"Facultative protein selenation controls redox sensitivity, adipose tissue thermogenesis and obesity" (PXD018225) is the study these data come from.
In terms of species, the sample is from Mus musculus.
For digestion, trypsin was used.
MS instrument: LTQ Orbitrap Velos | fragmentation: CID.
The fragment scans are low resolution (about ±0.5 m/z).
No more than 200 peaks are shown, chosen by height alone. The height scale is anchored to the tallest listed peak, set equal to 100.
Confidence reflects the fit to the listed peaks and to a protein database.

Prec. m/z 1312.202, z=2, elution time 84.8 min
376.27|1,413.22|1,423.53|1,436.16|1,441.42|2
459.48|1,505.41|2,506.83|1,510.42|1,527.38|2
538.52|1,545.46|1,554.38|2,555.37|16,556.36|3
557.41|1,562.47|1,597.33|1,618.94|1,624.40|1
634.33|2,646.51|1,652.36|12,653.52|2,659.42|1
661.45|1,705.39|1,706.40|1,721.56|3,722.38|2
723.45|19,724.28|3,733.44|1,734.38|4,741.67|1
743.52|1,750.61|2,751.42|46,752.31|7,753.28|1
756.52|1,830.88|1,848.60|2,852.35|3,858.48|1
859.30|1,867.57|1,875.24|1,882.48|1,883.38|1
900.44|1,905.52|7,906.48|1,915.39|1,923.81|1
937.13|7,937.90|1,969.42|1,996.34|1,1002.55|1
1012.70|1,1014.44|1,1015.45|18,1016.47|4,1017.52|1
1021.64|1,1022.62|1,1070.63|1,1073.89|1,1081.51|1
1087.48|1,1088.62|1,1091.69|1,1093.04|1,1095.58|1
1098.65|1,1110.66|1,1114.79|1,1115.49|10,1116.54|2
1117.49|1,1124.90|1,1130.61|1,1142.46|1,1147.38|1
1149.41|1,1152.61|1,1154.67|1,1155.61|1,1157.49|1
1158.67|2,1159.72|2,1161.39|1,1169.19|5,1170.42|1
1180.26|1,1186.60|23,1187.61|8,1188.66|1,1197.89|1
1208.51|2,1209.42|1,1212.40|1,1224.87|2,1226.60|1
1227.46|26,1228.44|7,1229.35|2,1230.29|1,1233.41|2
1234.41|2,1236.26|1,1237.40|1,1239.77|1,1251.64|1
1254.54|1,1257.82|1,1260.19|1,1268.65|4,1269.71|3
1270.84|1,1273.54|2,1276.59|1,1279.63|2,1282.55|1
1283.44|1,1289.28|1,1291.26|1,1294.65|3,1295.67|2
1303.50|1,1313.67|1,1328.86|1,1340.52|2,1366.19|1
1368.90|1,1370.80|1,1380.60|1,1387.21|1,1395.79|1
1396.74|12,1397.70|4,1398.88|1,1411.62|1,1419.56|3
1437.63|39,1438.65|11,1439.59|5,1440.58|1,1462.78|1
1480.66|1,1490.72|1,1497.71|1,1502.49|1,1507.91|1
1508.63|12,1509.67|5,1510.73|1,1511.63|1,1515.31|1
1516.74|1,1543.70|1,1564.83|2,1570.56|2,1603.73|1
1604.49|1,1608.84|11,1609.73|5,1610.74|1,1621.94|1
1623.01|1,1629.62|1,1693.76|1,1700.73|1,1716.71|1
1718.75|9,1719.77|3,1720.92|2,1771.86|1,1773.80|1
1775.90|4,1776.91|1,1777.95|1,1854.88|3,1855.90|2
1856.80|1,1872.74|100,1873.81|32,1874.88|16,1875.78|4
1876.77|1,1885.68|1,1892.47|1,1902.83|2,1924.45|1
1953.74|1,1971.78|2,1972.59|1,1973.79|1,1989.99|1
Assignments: 505.41 = y(2) +EK[TMT6plex], 721.56 = y(4) +SE, 852.35 = y(5) +M, 1015.45 = y(6) +Y, 1227.46 = y(8) +PD, 1340.52 = y(9) +L, 1437.63 = y(10) +P, 1508.63 = y(11) +A, 1718.75 = y(13) +PL, 1775.90 = y(14) +G, 1872.74 = y(15) +P, 937.13 = y(15)++, 1169.19 = y(20)++, 441.42 = b(3) +[TMT6plex]-GPG, 555.37 = b(4) +N, 652.36 = b(5) +P, 751.42 = b(6) +V, 905.52 = b(8) +PG, 1115.49 = b(10) +PL, 1186.60 = b(11) +A, 1396.74 = b(13) +PL, 1608.84 = b(15) +PD, 1419.56 = y(10)-H2O, 1854.88 = y(15)-H2O, 734.38 = b(6)-NH3, 723.45 = a(6), 1158.67 = a(11), 556.36 = b(4) M+1, 653.52 = b(5) M+1, 752.31 = b(6) M+1, 906.48 = b(8) M+1, 1016.47 = y(6) M+1, 1116.54 = b(10) M+1, 1187.61 = b(11) M+1, 1228.44 = y(8) M+1, 1397.70 = b(13) M+1, 1438.65 = y(10) M+1, 1509.67 = y(11) M+1, 1609.73 = b(15) M+1, 1719.77 = y(13) M+1, 1776.91 = y(14) M+1, 1855.90 = y(15)-H2O M+1, 1873.81 = y(15) M+1
Call: [TMT6plex]-GPGNPVPGPLAPLPDYMSEEK[TMT6plex]
How sure: 0.99
Elemental formula: C113[13C]8H189N25[15N]2O35S; Bond coverage: 15 of 20; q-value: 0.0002; Protein: Pre-mRNA-processing-splicing factor 8 (Prpf8, Q99PV0); Observed mass: 2622.389 Da; Stretches of unproven order: P2-G3, P9-L10, P14-D15, S18-E19, E20-K21